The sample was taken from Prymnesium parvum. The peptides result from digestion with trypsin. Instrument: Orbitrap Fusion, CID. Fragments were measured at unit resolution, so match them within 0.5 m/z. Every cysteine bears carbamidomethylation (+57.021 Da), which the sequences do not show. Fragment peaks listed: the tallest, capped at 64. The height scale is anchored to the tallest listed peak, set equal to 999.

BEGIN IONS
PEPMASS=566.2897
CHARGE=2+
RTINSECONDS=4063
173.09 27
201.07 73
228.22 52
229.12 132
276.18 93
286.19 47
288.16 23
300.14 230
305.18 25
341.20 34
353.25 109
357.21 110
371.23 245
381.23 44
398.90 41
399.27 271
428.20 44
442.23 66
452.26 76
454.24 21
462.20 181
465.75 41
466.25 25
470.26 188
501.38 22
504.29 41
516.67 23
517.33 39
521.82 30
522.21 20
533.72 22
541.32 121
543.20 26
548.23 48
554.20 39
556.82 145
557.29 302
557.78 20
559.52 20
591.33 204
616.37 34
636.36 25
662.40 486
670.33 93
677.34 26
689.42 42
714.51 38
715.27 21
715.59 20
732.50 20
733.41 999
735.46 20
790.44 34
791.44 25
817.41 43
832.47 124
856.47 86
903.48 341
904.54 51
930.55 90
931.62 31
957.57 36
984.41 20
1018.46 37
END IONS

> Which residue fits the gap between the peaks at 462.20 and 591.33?
The observed gap, 129.13, agrees with the residue mass of glutamate (E), 129.04.

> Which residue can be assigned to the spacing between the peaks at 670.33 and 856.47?
A residue mass of 186.08, that of tryptophan (W), matches the observed gap of 186.14.

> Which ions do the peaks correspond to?
276.18 (y2) | 462.20 (y3) | 591.33 (y4) | 662.40 (y5) | 733.41 (y6) | 832.47 (y7) | 903.48 (y8) | 1018.46 (y9) | 229.12 (b2) | 300.14 (b3) | 399.27 (b4) | 470.26 (b5) | 541.32 (b6) | 670.33 (b7) | 856.47 (b8) | 957.57 (b9) | 381.23 (b4-H2O) | 201.07 (a2) | 371.23 (a4) | 557.29 (precursor-H2O++) | 904.54 (y8 iso1)

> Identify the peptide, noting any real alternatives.
IDAVAAEWTR - very strong

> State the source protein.
Heme oxygenase (AB1Y20_020810, A0AB34JZ87), residues 224 to 233.

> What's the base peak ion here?
The peak at m/z 733.41 is assigned to y6, which represents the last 6 residues (AAEWTR), charge 1+.